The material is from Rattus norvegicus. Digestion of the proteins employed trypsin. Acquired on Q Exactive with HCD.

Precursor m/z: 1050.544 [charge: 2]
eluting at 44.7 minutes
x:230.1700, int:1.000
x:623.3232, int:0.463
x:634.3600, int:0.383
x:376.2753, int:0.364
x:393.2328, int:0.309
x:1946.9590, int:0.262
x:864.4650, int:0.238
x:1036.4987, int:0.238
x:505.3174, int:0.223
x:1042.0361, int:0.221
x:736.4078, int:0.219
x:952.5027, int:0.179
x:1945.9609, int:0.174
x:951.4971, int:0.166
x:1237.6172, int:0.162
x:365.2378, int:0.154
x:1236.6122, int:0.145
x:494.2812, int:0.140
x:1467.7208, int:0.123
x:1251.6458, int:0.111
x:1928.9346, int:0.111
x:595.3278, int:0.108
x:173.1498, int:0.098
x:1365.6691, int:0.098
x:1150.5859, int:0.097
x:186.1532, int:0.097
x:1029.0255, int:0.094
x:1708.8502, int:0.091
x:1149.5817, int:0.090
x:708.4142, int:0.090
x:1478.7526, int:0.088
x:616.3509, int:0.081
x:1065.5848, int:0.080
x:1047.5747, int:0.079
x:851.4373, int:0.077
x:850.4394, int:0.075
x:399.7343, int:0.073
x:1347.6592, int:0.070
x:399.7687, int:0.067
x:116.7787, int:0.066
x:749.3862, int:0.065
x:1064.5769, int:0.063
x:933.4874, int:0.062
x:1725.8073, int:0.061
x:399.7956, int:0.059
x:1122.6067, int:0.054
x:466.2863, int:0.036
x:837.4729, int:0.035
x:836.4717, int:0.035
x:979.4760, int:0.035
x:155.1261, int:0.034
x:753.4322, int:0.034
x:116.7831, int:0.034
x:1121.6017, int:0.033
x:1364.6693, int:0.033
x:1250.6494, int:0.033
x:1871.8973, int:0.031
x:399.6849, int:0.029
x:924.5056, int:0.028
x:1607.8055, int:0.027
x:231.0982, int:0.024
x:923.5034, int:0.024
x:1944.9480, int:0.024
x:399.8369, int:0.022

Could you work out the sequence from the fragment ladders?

Given a precursor m/z of 1050.544 and a charge of 2+, the neutral mass equals 2099.073 Da.

y ladder, starting at 19.018 for water plus a proton, read from the C-terminus:
y1 376.2753: +357.2575 = K(+229.16)
y2 505.3174: +129.0421 = E
y3 634.3600: +129.0426 = E
y4 749.3862: +115.0262 = D
y5 850.4394: +101.0532 = T
y6 979.4760: +129.0366 = E
y7 1036.4987: +57.0227 = G
y8 1149.5817: +113.0830 = L/I
y9 1236.6122: +87.0305 = S
y10 1364.6693: +128.0571 = Q
From the final y ion to the full peptide (MH+): 735.41 = a gap, left open

b ladder from the N-terminus, baseline proton = 1.007:
b1 393.2328: +392.2255 = Y with the terminal +229.16
b2 494.2812: +101.0484 = T
b3 623.3232: +129.0420 = E
b4 736.4078: +113.0846 = L/I
b5 864.4650: +128.0572 = Q
b6 951.4971: +87.0321 = S
b7 1064.5769: +113.0798 = L/I
b8 1121.6017: +57.0248 = G
b9 1250.6494: +129.0477 = E

Peptide: [+229.1629]-YTELQSLGETDEEK[+229.1629] | calculated mass: 2099.068 Da. The ladders do not distinguish L from I.

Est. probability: 0.99
Interpreted peaks: 230.1700 -> cleaved tag; 231.0982 -> int(TE); 365.2378 -> a1; 376.2753 -> y1; 393.2328 -> b1; 466.2863 -> a2; 494.2812 -> b2; 505.3174 -> y2; 595.3278 -> a3; 616.3509 -> y3-H2O; 623.3232 -> b3; 634.3600 -> y3; 708.4142 -> a4; 736.4078 -> b4; 749.3862 -> y4; 836.4717 -> a5; 837.4729 -> a5 iso1; 850.4394 -> y5; 851.4373 -> y5 iso1; 864.4650 -> b5; 923.5034 -> a6; 933.4874 -> b6-H2O; 951.4971 -> b6; 952.5027 -> b6 iso1; 979.4760 -> y6; 1036.4987 -> y7; 1064.5769 -> b7; 1065.5848 -> b7 iso1; 1121.6017 -> b8; 1149.5817 -> y8; 1150.5859 -> y8 iso1; 1236.6122 -> y9; 1237.6172 -> y9 iso1; 1250.6494 -> b9; 1364.6693 -> y10